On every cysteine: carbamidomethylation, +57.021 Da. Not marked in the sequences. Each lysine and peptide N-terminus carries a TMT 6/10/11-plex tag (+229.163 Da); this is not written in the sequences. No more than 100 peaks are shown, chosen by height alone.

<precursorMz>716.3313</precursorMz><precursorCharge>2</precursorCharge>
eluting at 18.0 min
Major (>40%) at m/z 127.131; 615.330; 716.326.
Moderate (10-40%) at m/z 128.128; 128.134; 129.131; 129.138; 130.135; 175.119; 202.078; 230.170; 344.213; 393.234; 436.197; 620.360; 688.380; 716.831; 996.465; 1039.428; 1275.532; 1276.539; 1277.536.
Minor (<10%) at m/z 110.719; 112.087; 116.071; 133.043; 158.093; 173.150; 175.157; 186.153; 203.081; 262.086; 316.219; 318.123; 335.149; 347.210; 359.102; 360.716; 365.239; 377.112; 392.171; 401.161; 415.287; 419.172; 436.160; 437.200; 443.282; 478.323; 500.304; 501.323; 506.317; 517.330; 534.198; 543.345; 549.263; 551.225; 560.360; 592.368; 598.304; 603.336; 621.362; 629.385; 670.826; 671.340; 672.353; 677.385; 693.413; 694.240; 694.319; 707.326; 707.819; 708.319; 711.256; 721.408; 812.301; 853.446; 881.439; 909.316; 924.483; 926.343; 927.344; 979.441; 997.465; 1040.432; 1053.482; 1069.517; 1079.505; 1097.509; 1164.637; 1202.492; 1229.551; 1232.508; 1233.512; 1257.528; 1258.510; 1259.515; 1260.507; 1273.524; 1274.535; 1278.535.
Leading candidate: YLNTCDTCR
Probability: 99%
Mods: only the fixed ones; Chemical formula: C55[13C]4H95N16[15N]O20S2; Theoretical neutral mass: 1430.6485 Da; Precursor error: -0.3 ppm; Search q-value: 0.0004; Neutral mass: 1430.648 Da; Cleavage: one end was not made by the enzyme; Order not shown by the fragments: none
Assigned peaks: 175.119 [y1], 335.149 [y2], 436.197 [y3], 551.225 [y4], 711.256 [y5], 812.301 [y6], 926.343 [y7], 1039.428 [y8], 393.234 [b1], 506.317 [b2], 620.360 [b3], 721.408 [b4], 881.439 [b5], 996.465 [b6], 1097.509 [b7], 158.093 [y1-17], 318.123 [y2-17], 419.172 [y3-17], 534.198 [y4-17], 909.316 [y7-17], 603.336 [b3-17], 979.441 [b6-17], 1079.505 [b7-18], 365.239 [a1], 478.323 [a2], 592.368 [a3], 693.413 [a4], 853.446 [a5], 1069.517 [a7], 707.326 [precursor-18^2], 707.819 [precursor-17^2], 716.326 [precursor^2], 359.102 [int. TCD-18], 377.112 [int. TCD], 112.087 [immonium R-17], 133.043 [immonium C(cam)], 230.170 [intact tag], 127.131 [reporter], 128.128 [reporter], 128.134 [reporter], 129.131 [reporter], 129.138 [reporter], 130.135 [reporter], 437.200 [y3 isotope], 621.362 [b3 isotope], 708.319 [precursor-17^2 isotope], 716.831 [precursor^2 isotope], 927.344 [y7 isotope], 997.465 [b6 isotope], 1040.432 [y8 isotope]

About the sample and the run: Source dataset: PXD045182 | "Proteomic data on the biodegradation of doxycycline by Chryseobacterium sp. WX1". The sample was taken from Chryseobacterium sp. P567. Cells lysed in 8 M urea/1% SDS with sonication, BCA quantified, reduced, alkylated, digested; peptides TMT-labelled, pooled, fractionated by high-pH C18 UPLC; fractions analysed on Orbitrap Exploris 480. Experimental condition: strain: WX1; material: cells; time: 24 h; medium: doxycycline degradation medium. Digested with trypsin. The fragmentation method was HCD, and the measurements were made on Orbitrap Exploris 480.